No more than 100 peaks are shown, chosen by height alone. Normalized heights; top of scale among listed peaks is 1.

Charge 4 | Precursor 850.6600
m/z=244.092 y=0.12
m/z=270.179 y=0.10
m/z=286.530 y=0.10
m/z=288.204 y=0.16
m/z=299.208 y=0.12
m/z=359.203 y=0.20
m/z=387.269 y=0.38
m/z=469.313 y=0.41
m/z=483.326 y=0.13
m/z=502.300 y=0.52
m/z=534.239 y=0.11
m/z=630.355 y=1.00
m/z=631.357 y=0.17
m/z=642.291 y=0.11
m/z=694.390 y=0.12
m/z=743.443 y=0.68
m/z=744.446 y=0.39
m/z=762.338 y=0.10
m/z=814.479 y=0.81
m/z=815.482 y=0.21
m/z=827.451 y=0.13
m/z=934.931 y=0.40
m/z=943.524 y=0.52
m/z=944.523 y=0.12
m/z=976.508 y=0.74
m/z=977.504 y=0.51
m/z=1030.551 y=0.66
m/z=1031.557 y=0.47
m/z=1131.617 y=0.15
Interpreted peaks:
* 244.092 = int. NE
* 288.204 = y2
* 299.208 = b3
* 387.269 = y3
* 483.326 = b5
* 502.300 = y4
* 630.355 = y5
* 631.357 = y5 isotope
* 743.443 = y6
* 744.446 = y6 isotope
* 814.479 = y7
* 815.482 = y7 isotope
* 934.931 = b17++
* 943.524 = y8
* 944.523 = y8 isotope
* 1030.551 = y9
* 1031.557 = y9 isotope
Suggested sequence: KAVLASMDNEN[Deamidated]MHTPDIGGQGTTSEAIQDVIR [low, 40%]; or KAVLASMDN[Deamidated]ENMHTPDIGGQGTTSEAIQDVIR [low, 40%]
From protein: Isocitrate dehydrogenase [NAD] subunit gamma, mitochondrial (IDH3G, P51553)
Location: 350-381
Species: Homo sapiens
Observed mass: 3398.611 Da

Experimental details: The specimen is from Homo sapiens. HEK cells SILAC-labelled and pulsed with azidohomoalanine; newly synthesized proteins enriched by click chemistry (BONCAT) or whole lysate used; tryptic peptides fractionated by HILIC; LC-MS/MS on Q Exactive. Sample details: material: cultured cells; fraction: HILIC fraction 13. Cleavage enzyme: trypsin. MS/MS fragmentation: HCD.